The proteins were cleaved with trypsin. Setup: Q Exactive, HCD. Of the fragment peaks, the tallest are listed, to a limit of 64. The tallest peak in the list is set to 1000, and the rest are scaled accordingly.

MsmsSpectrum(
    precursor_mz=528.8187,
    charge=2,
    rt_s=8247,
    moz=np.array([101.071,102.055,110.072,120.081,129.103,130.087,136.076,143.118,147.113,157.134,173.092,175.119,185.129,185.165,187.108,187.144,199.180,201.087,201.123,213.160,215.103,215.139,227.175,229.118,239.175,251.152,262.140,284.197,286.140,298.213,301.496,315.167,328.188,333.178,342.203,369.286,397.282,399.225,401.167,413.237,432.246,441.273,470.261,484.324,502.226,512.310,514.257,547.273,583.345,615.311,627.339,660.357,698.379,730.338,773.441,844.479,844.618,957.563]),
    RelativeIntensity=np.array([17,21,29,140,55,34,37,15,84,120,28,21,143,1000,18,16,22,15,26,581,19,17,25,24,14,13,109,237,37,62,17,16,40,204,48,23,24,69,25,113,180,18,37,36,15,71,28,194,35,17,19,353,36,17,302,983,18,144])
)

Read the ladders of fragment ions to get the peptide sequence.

Precursor record: m/z 528.8187 | charge 2+ | neutral mass 1055.623 Da.

y ions read from the C-terminal end; the starting point is water plus a proton (19.018):
y1 147.113: +128.095 = K
y2 262.140: +115.027 = D
y3 333.178: +71.038 = A
y4 432.246: +99.068 = V
y5 547.273: +115.027 = D
y6 660.357: +113.084 = L/I
y7 773.441: +113.084 = L/I
y8 844.479: +71.038 = A
y9 957.563: +113.084 = L/I
MH+ minus the last y ion: 99.07 = V

The b ladder begins at 1.007 (a proton) and is read from the N-terminus:
b2 213.160: +212.153 = maybe L/I + V; order not shown
b3 284.197: +71.037 = A
b4 397.282: +113.085 = L/I

The matched peptide is VLALLDVADK, calculated mass 1055.623 Da. The ladders do not distinguish L from I.

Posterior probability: 0.99
Labelled peaks:
129.103 → y1-H2O
130.087 → y1-NH3
147.113 → y1
157.134 → int LA-CO
185.129 → int LA
185.165 → a2
187.108 → int DV-CO
199.180 → int LL-CO
201.123 → int LD-CO
213.160 → b2
215.103 → int DV
227.175 → int LL
229.118 → int LD
262.140 → y2
284.197 → b3
286.140 → int DVA
298.213 → int LAL
315.167 → y3-H2O
328.188 → int LDV
333.178 → y3
342.203 → int LLD
369.286 → a4
397.282 → b4
399.225 → int LDVA
401.167 → int DVAD
413.237 → int ALLD
432.246 → y4
441.273 → int LLDV
547.273 → y5
660.357 → y6
773.441 → y7
844.479 → y8
957.563 → y9